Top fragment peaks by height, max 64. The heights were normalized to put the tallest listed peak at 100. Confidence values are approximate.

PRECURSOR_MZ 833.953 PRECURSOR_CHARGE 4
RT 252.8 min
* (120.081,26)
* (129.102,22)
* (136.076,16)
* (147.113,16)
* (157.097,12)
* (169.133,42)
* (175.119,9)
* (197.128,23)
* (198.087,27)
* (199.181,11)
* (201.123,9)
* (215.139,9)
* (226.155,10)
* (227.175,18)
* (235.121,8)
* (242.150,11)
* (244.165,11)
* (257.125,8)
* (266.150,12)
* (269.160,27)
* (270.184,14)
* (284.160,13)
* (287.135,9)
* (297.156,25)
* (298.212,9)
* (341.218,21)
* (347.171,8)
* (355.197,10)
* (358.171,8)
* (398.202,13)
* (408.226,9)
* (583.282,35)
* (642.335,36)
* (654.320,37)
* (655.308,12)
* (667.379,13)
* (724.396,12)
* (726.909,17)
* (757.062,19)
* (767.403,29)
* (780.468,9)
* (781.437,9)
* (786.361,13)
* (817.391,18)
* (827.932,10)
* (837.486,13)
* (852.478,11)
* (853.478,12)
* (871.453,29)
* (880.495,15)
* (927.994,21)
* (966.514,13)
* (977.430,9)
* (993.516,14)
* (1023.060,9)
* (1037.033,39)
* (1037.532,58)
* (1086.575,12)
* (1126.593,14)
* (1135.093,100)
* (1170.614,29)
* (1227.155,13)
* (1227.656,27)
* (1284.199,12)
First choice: [+43.0058]-GPVTNAAILLAPVSMLSSDFRPSLPLPHFNK
ID confidence: 99%
Next best: none close
Formula: C152H242N40O42S; Calculated monoisotopic mass: 3331.7751 Da; Intensity explained: 76%; Cleavages seen: 20 of 30; Protein: WD repeat-containing protein 18 (WDR18, Q9BV38); Neutral mass: 3331.783 Da
Annotated peaks:
120.081,immonium F
129.102,y1-H2O
147.113,y1
169.133,internal-PV-CO
197.128,internal-PV
198.087,b2
199.181,internal-IL-CO
201.123,internal-VT
227.175,internal-IL
235.121,internal-PH
257.125,internal-NAA
266.150,internal-PVS-H2O
269.160,a3
284.160,internal-PVS
287.135,internal-TNA
297.156,b3
298.212,internal-AIL
355.197,internal-APVS
358.171,internal-TNAA
398.202,b4
408.226,y3
583.282,b6
642.335,y5
654.320,b7
726.909,y12++
757.062,y20+++
767.403,b8
827.932,y14++
852.478,y7
871.453,y15++
880.495,b9
927.994,y16++
993.516,y17++
1037.033,y18++
1037.532,y18++ 13C
1086.575,y19++
1135.093,y20++
1170.614,y21++
1227.155,y22++
1227.656,y22++ 13C

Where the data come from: Sample source (organism): Homo sapiens. Proteolytic enzyme: trypsin. Fragmentation used: HCD.